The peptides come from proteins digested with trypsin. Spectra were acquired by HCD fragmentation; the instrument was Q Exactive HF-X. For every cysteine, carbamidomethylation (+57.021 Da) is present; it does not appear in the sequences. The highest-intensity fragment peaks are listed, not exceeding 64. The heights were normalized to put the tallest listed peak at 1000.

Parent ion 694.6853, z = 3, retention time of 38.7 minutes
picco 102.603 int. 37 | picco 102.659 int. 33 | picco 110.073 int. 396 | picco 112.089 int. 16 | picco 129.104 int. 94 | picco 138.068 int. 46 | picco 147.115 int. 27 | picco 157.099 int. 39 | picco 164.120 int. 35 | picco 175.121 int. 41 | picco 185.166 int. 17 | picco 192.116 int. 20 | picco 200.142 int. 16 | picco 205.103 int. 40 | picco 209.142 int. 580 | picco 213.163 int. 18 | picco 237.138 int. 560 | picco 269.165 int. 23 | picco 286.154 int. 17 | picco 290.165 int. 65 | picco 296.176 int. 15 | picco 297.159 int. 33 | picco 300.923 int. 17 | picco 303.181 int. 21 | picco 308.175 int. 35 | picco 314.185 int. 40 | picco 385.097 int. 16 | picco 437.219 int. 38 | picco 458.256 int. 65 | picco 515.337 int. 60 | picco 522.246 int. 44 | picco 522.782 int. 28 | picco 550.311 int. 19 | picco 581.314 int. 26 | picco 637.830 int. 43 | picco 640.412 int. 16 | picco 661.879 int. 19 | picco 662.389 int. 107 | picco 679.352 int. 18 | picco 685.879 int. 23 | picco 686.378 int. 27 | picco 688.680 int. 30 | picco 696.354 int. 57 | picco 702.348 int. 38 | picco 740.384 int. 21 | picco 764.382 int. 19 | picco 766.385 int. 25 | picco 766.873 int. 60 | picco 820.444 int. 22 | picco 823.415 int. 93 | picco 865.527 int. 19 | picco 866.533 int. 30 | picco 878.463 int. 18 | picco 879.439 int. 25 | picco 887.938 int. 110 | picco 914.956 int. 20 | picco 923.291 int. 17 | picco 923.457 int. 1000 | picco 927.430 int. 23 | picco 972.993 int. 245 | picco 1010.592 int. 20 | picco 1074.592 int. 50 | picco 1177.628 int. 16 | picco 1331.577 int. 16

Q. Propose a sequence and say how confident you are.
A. HVAEIEETEEERDLVAGR [almost certain, 99%]

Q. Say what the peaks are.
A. y1 = 175.121, y3 = 303.181, y5 = 515.337, y8++ = 458.256, y9++ = 522.782, y11++ = 637.830, y12++ = 702.348, y13++ = 766.873, y14++ = 823.415, y15++ = 887.938, y16++ = 923.457, y17++ = 972.993, b2 = 237.138, b3 = 308.175, b4 = 437.219, b6 = 679.352, y3-NH3 = 286.154, b3-H2O = 290.165, a2 = 209.142, prec-H2O+++ = 688.680, int(LV-CO) = 185.166, int(LV) = 213.163, imm. H = 110.073, imm. R-NH3 = 112.089
Probable second peptide in the scan: KANPVILEPMM[+15.9949]K, charge 2, m/z 693.89; its peaks: y1 = 147.115, b2 = 200.142, b3 = 314.185, y4 = 522.246, y6 = 764.382, b8 = 865.527